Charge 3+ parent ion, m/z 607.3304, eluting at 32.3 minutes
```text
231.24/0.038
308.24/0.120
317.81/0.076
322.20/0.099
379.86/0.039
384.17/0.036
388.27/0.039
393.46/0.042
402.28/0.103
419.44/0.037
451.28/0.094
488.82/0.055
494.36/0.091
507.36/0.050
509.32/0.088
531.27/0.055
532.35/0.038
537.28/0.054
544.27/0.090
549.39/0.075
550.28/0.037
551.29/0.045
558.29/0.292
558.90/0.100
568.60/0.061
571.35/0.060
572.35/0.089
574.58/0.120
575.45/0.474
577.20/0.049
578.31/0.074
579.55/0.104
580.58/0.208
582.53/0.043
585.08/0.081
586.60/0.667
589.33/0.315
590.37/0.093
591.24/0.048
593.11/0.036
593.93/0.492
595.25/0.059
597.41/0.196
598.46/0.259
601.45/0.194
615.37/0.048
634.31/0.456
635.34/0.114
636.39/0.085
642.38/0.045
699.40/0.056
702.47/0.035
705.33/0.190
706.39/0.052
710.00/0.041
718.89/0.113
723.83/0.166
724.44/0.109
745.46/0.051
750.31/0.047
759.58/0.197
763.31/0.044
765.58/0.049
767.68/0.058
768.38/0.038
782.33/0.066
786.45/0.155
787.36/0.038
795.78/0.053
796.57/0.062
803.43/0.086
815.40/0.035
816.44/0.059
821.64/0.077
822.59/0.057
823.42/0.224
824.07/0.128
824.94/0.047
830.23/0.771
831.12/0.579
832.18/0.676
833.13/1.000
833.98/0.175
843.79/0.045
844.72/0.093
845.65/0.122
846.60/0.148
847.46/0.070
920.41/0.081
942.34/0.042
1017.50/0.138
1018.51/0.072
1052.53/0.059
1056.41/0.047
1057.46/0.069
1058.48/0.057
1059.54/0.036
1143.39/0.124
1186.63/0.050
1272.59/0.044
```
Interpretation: (tmtpro)-RSPASPSQAPYAQR
Estimated confidence: confident, 99%
Modifications: a TMTpro tag on the N-terminus
Backbone bonds with an ion: 10 of 13
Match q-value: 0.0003
Protein match: Cytoplasmic polyadenylation element binding protein 3 (Cpeb3, D4AD99)
Species: Rattus norvegicus
Order not fixed by the main ion series: R1-S2, P3-S5
Annotated peaks: 537.28 (y4), 634.31 (y5), 705.33 (y6), 833.13 (y7), 920.41 (y8), 1017.50 (y9), 509.32 (y9(2+)), 1272.59 (y12), 803.43 (b5), 402.28 (b5(2+)), 494.36 (b7(2+)), 558.29 (b8(2+)), 1186.63 (b9), 593.93 (b9(2+)), 642.38 (b10(2+)), 723.83 (b11(2+)), 759.58 (b12(2+)), 823.42 (b13(2+)), 531.27 (b2-17), 699.40 (b4-17), 786.45 (b5-17), 585.08 (b9-18(2+)), 601.45 (precursor-18(3+)), 635.34 (y5+i), 706.39 (y6+i), 787.36 (b5-17+i), 833.98 (y7+i), 1018.51 (y9+i)

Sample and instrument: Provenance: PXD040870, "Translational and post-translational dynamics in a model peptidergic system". The sample was obtained from Rattus norvegicus. Sample details: strain: Sprague Dawley; material: supraoptic nucleus (neuronal cell bodies); group: treatments mixed within TMT plex: control and 48 h water deprivation; fraction: 12. Protease used: trypsin. Instrument used: Orbitrap Fusion Lumos. Fragmentation used: CID. Expect fragment mass errors of up to 0.5 m/z.